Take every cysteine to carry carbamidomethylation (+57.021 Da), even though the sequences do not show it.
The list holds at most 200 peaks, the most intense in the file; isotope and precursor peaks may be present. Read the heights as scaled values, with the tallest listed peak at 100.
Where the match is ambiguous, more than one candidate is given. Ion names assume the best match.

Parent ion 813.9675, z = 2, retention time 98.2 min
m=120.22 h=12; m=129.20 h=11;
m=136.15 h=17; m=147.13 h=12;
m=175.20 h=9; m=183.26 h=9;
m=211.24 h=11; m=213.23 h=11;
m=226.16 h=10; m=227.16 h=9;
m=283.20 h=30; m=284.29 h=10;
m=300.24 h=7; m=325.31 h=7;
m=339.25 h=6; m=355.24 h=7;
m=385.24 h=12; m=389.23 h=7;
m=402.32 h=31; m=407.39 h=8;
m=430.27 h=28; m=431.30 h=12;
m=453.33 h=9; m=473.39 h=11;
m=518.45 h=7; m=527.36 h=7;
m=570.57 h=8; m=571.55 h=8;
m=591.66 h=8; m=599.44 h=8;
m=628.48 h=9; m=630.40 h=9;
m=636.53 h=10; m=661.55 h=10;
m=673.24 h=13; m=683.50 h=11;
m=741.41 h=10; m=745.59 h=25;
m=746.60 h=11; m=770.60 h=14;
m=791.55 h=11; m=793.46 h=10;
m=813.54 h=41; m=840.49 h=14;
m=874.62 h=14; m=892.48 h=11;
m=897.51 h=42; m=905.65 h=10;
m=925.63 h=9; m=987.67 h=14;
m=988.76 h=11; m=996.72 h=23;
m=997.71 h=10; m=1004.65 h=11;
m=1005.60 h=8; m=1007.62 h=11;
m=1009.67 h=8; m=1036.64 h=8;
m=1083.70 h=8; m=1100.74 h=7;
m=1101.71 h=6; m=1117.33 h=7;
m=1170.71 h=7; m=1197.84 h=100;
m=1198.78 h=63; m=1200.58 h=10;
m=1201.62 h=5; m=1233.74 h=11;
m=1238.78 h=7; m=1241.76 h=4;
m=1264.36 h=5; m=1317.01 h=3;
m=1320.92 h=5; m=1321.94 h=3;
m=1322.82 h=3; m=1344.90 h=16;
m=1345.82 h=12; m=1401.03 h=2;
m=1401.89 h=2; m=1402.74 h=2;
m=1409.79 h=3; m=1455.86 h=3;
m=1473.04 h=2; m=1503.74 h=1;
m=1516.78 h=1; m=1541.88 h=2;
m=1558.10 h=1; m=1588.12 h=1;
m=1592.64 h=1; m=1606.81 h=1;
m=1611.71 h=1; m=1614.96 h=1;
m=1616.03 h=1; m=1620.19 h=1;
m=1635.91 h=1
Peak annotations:
mz,ion
147.13,y1
407.39,y3
745.59,y6
874.62,y7
987.67,y8
1100.74,y9
1197.84,y10
599.44,y10(2+)
1344.90,y11
673.24,y11(2+)
1473.04,y12
283.20,b3
430.27,b4
527.36,b5
129.20,y1-18
630.40,y5-18
1083.70,y9-17
1455.86,y12-17
402.32,a4
120.22,imm F
746.60,y6 13C
988.76,y8 13C
1198.78,y10 13C
1345.82,y11 13C
Best candidate: GPQFPILEPQILFK 0.99
Matched intensity: 44%; Bond coverage: 9 of 13; Neutral mass: 1625.920 Da

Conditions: Species sampled: Arabidopsis thaliana. Sample details: material: seedlings; time: 10 days old. Digested with trypsin. For these measurements the instrument was Orbitrap Fusion. Fragment tolerance: 0.5 m/z.